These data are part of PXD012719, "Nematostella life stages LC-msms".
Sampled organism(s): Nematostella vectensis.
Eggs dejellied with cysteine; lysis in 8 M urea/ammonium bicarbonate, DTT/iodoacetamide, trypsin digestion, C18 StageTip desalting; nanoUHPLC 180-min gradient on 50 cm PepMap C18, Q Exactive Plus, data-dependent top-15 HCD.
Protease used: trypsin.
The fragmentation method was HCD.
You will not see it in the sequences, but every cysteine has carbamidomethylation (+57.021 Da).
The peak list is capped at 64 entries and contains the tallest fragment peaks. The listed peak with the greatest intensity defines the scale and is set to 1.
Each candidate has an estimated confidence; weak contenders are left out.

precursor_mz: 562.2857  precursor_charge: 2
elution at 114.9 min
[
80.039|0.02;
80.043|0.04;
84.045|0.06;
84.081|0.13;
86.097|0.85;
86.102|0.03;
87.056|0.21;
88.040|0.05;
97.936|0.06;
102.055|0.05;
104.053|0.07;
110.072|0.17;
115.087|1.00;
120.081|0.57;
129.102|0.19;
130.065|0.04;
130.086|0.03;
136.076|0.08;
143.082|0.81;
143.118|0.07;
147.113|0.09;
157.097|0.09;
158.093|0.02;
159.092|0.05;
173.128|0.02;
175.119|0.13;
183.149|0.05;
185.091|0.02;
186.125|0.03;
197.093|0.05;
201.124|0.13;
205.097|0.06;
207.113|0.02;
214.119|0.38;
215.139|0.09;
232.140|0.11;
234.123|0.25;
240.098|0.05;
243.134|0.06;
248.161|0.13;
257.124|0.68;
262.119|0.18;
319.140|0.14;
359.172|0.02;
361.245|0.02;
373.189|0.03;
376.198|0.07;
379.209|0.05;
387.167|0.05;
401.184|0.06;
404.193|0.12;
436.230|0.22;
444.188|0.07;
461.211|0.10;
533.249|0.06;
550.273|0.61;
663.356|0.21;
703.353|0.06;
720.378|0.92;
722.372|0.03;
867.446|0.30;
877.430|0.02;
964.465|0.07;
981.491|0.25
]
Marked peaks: 175.119 y1 +R | 232.140 y2 +G | 379.209 y3 +F | 436.230 y4 +G | 550.273 y5 +N | 663.356 y6 +I | 720.378 y7 +G | 867.446 y8 +F | 981.491 y9 +N | 143.082 b1 +(+43.01)-V | 257.124 b2 +N | 404.193 b3 +F | 461.211 b4 +G | 158.093 y1-17 | 533.249 y5-17 | 703.353 y7-17 | 964.465 y9-17 | 240.098 b2-17 | 387.167 b3-17 | 444.188 b4-17 | 115.087 a1 | 376.198 a3 | 205.097 int FG | 234.123 int NF-28 | 262.119 int NF | 319.140 int NFG | 86.097 immonium L/I | 87.056 immonium N | 120.081 immonium F
Call: (+43.01)-VNFGINGFGR (leaning)
Neutral mass: 1122.557 Da